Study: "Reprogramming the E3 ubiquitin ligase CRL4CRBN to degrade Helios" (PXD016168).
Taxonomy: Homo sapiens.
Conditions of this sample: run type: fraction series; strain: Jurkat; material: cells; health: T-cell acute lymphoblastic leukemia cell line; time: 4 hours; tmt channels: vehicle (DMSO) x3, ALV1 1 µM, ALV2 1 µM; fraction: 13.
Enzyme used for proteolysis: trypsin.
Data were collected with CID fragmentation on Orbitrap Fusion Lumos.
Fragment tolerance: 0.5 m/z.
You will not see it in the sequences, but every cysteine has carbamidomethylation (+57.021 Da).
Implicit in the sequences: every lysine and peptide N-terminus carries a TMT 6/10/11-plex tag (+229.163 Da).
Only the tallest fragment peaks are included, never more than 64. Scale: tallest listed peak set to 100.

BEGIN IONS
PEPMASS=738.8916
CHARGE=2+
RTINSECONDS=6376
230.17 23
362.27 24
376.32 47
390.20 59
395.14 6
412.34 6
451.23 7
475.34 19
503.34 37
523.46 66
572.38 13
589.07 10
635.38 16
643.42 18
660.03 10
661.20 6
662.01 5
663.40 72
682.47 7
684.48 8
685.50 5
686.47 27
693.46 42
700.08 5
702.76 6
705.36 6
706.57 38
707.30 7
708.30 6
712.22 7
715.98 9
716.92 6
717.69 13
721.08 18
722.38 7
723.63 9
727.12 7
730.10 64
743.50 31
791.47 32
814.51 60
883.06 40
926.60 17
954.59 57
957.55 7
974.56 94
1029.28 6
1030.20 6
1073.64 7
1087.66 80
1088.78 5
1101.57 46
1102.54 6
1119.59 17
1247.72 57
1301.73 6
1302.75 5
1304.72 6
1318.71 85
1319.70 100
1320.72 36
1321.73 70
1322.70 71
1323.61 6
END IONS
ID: CLCAGYFK - 0.99
Matched intensity: 52%
Bond coverage: 7 of 7
From protein: Probable ATP-dependent RNA helicase DHX40 (DHX40, Q8IX18)
Species: Homo sapiens
Residues the ladder does not order: none
Fragment annotation: 974.56 y6 | 1087.66 y7 | 663.40 b3 | 523.46 y2 | 730.10 prec-H2O²⁺ | 814.51 y5 | 390.20 b1 | 954.59 b6 | 376.32 y1 | 1101.57 b7 | 503.34 b2 | 791.47 b5 | 743.50 y4 | 686.47 y3 | 362.27 a1 | 475.34 a2 | 926.60 a6 | 635.38 a3 | 1073.64 a7 | 957.55 y6-NH3 | 1102.54 b7 13C | 1088.78 y7 13C